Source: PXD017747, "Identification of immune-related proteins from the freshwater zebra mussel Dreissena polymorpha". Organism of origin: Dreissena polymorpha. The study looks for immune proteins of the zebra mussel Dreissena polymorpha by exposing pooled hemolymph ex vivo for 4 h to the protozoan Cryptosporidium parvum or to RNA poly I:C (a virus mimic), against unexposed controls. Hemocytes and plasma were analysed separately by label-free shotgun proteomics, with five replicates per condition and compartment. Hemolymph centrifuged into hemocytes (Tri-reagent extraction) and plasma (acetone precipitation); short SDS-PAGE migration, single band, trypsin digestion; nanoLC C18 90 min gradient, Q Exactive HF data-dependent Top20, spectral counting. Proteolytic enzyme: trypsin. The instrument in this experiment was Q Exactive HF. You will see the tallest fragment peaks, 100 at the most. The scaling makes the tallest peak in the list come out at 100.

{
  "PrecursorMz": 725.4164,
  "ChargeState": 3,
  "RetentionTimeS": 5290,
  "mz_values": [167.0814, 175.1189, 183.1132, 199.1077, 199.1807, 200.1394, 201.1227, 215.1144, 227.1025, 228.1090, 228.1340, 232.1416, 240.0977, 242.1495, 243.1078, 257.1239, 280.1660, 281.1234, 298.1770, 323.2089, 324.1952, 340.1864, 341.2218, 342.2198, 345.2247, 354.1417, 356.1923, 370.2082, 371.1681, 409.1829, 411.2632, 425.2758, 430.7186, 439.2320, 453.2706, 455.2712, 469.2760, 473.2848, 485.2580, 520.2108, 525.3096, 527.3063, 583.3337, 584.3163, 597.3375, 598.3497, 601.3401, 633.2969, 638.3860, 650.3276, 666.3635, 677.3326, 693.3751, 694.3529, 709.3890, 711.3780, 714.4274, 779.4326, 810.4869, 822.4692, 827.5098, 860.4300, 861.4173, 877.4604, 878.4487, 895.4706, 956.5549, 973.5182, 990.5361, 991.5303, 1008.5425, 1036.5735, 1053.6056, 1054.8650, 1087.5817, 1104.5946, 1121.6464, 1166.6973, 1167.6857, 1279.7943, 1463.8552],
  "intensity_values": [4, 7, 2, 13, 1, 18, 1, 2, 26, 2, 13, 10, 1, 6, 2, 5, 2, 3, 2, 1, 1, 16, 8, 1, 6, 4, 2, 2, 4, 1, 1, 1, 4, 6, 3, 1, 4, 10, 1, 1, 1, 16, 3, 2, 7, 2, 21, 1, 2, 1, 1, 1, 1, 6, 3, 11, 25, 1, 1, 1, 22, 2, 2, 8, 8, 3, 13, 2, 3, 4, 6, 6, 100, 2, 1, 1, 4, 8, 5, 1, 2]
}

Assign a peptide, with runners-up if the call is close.
NLLQQNPSLLPELLQQIGR (99%)

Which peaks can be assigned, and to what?
175.12: y1
232.14: y2
345.22: y3
473.28: y4
601.34: y5
714.43: y6
827.51: y7
956.55: y8
1053.61: y9
527.31: y9^2+
1166.70: y10
1279.79: y11
1463.86: y13
228.13: b2
341.22: b3
469.28: b4
597.34: b5
711.38: b6
895.47: b8
1008.54: b9
1121.65: b10
215.11: y2-17
455.27: y4-18
584.32: y5-17
810.49: y7-17
1036.57: y9-17
323.21: b3-18
324.20: b3-17
693.38: b6-18
694.35: b6-17
877.46: b8-18
878.45: b8-17
990.54: b9-18
991.53: b9-17
1104.59: b10-17
200.14: a2
183.11: int. SL-18
199.11: int. PE-28
201.12: int. SL
227.10: int. PE
242.15: int. LQ
243.11: int. QN
257.12: int. QQ
280.17: int. PSL-18
298.18: int. PSL
340.19: int. LPE
370.21: int. LQQ
371.17: int. QQN
411.26: int. PSLL
453.27: int. LLPE
709.39: int. PELLQQ

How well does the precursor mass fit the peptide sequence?
Theoretical m/z 725.4146; mass error +2.5 ppm.